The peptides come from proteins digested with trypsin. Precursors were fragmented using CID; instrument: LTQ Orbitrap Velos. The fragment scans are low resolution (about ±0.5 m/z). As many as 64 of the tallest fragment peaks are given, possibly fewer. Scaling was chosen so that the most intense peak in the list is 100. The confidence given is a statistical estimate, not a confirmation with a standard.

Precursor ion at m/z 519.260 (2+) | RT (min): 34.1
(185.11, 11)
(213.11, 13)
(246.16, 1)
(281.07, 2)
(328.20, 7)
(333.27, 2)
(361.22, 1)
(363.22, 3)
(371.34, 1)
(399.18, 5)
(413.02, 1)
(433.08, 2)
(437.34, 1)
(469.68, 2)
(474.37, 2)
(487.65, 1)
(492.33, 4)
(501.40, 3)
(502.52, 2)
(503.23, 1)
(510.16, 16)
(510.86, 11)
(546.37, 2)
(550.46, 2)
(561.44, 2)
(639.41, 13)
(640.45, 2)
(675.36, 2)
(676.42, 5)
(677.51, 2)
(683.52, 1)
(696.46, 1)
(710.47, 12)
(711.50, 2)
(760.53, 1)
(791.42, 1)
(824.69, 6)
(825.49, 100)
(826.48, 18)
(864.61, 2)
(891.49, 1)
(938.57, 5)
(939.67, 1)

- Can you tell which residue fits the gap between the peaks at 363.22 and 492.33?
  gap=129.11; residue=glutamate (E); residue mass=129.04

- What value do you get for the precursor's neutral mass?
  Subtract 1.00728 from the m/z and multiply the result by 2: 1036.505 Da.

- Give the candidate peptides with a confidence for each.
  VLDAFESEK, probability 0.99

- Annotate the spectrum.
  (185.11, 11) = a2
(213.11, 13) = b2
(246.16, 1) = n/a
(281.07, 2) = n/a
(328.20, 7) = b3
(333.27, 2) = n/a
(361.22, 1) = n/a
(363.22, 3) = y3
(371.34, 1) = n/a
(399.18, 5) = b4
(413.02, 1) = n/a
(433.08, 2) = n/a
(437.34, 1) = n/a
(469.68, 2) = y8^2+
(474.37, 2) = n/a
(487.65, 1) = n/a
(492.33, 4) = y4
(501.40, 3) = n/a
(502.52, 2) = n/a
(503.23, 1) = n/a
(510.16, 16) = p-H2O^2+
(510.86, 11) = n/a
(546.37, 2) = n/a
(550.46, 2) = n/a
(561.44, 2) = n/a
(639.41, 13) = y5
(640.45, 2) = y5 M+1
(675.36, 2) = b6
(676.42, 5) = n/a
(677.51, 2) = n/a
(683.52, 1) = n/a
(696.46, 1) = n/a
(710.47, 12) = y6
(711.50, 2) = y6 M+1
(760.53, 1) = n/a
(791.42, 1) = n/a
(824.69, 6) = n/a
(825.49, 100) = y7
(826.48, 18) = y7 M+1
(864.61, 2) = n/a
(891.49, 1) = n/a
(938.57, 5) = y8
(939.67, 1) = y8 M+1

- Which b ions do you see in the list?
  b2, b3, b4 and b6.